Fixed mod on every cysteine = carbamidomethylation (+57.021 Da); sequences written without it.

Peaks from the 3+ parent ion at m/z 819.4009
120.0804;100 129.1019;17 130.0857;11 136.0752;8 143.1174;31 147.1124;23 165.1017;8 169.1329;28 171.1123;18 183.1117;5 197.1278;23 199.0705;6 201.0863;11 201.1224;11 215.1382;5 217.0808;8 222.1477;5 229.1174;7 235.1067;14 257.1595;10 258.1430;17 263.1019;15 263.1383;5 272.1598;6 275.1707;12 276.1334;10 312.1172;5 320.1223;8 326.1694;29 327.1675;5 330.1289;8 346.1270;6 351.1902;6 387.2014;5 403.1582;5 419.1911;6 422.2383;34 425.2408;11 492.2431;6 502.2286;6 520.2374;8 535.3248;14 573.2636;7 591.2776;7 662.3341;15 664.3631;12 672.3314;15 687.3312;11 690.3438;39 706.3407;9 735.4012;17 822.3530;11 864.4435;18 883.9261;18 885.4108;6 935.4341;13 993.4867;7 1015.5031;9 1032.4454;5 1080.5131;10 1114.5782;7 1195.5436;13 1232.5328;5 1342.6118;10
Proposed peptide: AVTN[+0.9840]FGVPVEVFDSEEAEIFQK (confidence 85%)
Elemental formula: C112H166N24O38
Explained intensity: 83%
Cleavages seen: 16 of 21
From protein: Bromodomain-containing protein 7 (BRD7, Q9NPI1)
Residues: 523-544
Assigned peaks:
147.1124	y1
275.1707	y2
422.2383	y3
535.3248	y4
664.3631	y5
735.4012	y6
864.4435	y7
993.4867	y8
1080.5131	y9
1195.5436	y10
1342.6118	y11
883.9261	y15 2+
171.1123	b2
272.1598	b3
591.2776	b6
690.3438	b7
1015.5031	b10
1114.5782	b11
129.1019	y1-H2O
130.0857	y1-NH3
257.1595	y2-H2O
258.1430	y2-NH3
573.2636	b6-H2O
672.3314	b7-H2O
143.1174	a2
169.1329	internal-VP-CO
183.1117	internal-VT-H2O
197.1278	internal-VP
199.0705	internal-TN[+0.9840]-H2O
201.0863	internal-EA
201.1224	internal-VT
217.0808	internal-TN[+0.9840]
229.1174	internal-VE
235.1067	internal-N[+0.9840]F-CO
263.1019	internal-N[+0.9840]F
276.1334	internal-FQ
312.1172	internal-EEA-H2O
320.1223	internal-N[+0.9840]FG
326.1694	internal-PVE
330.1289	internal-EEA
419.1911	internal-N[+0.9840]FGV
425.2408	internal-VPVE
687.3312	internal-PVEVFD
120.0804	F immonium

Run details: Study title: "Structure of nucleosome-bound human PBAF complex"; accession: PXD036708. Species sampled: Homo sapiens. Recorded for this sample: strain: Expi293F; material: purified recombinant PBAF complex bound to acetylated nucleosome; treatment: DSS cross-linking with ADP-BeF3. The peptides result from digestion with trypsin. The measurements used Q Exactive as the mass spectrometer and HCD for fragmentation.